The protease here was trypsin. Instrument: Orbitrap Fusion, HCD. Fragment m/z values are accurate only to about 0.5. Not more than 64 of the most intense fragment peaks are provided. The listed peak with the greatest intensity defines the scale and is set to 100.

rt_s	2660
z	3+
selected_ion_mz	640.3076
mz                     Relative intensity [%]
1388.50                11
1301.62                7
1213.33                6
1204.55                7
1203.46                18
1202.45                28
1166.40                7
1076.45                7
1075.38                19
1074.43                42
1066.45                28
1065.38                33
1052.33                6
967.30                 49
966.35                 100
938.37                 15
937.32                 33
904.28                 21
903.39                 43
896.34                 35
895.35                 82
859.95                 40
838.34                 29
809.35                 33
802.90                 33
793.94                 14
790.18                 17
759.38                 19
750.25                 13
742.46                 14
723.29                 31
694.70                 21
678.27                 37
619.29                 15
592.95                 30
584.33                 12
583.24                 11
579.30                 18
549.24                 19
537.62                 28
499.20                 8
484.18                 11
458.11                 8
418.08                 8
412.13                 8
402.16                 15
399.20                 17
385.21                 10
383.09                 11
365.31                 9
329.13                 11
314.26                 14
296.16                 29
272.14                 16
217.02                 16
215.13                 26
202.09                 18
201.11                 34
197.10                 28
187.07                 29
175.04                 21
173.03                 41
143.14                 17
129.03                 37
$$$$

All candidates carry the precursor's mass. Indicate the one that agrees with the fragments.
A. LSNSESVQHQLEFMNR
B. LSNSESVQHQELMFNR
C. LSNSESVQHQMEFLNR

(C)

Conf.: 99%
Matched peaks: 175.04 y1, 549.24 y4, 678.27 y5, 809.35 y6, 937.32 y7, 1074.43 y8, 537.62 y8++, 1202.45 y9, 1301.62 y10, 1388.50 y11, 694.70 y11++, 802.90 y13++, 859.95 y14++, 903.39 y15++, 201.11 b2, 272.14 y2-NH3, 793.94 y13-H2O++, 173.03 a2, 385.21 y3-NH3 or b4-NH3, 402.16 y3 or b4, 750.25 b13-H2O++ or y12-H2O++, 759.38 b13++ or y12++, 938.37 y7 M+1, 1075.38 y8 M+1, 1203.46 y9 M+1